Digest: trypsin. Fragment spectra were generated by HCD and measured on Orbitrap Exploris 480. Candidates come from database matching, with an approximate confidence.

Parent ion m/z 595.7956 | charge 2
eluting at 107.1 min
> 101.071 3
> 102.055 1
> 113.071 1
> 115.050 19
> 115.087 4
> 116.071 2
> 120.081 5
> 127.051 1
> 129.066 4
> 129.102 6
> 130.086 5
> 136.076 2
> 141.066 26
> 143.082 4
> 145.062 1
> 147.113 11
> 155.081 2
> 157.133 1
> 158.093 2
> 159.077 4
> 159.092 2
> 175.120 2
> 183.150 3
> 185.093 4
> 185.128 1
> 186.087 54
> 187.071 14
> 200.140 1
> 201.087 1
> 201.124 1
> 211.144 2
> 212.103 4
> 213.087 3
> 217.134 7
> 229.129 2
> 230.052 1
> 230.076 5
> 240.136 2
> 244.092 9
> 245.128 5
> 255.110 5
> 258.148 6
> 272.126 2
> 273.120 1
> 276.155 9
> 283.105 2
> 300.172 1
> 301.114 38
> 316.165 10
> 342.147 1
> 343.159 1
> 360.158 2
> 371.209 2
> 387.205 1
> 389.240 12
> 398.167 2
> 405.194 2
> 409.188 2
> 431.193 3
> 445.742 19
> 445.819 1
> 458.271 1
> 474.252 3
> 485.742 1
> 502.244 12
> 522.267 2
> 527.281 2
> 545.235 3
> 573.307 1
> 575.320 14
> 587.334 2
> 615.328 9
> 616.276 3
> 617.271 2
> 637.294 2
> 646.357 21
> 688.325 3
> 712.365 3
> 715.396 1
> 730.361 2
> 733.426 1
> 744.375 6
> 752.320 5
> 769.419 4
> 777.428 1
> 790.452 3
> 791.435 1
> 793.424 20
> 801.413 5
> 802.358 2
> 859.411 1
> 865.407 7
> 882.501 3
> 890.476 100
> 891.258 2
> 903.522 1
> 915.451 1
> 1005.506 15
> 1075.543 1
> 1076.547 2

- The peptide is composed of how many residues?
  11 residues long.

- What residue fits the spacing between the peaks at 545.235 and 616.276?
  Peak-to-peak difference 71.041; matches alanine (A), residue mass 71.037.

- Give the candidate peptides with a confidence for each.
  1. GGADPFAWIEK, 99%

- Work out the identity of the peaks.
  y7	890.48
b3	186.09
b4	301.11
y5	646.36
y6	793.42
y7++	445.74
b2	115.05
y8	1005.51
int. AD	187.07
y4	575.32
int. PFAW	502.24
y3	389.24
y1	147.11
int. PFA	316.17
y2	276.16
int. PFAWI	615.33
int. GAD	244.09
int. PF-CO	217.13
int. PFAWIE	744.38
y2-H2O	258.15
y1-H2O	129.10
int. PF	245.13
F immonium	120.08
y1-NH3	130.09
int. GA	129.07
int. AD-CO	159.08
int. DP-CO	185.09
int. ADPF	431.19
int. DP	213.09
b7	616.28
b6	545.24
int. GA-CO	101.07
int. AWI	371.21
b8	802.36
int. DPF	360.16
W immonium	159.09
b4-H2O	283.11
int. FAW	405.19
b5	398.17
a3	158.09
y9	1076.55
a4	273.12
E immonium	102.06
int. WI	300.17
Likely also present: AAEAAIANPLLDDISM(+15.99)R (3+, m/z 596.30): b2 143.08, y1 175.12, b3 272.13, b4 343.16, y3 409.19, b6 527.28, y5 637.29, b8 712.37, y6 752.32, y7 865.41, y9 1075.54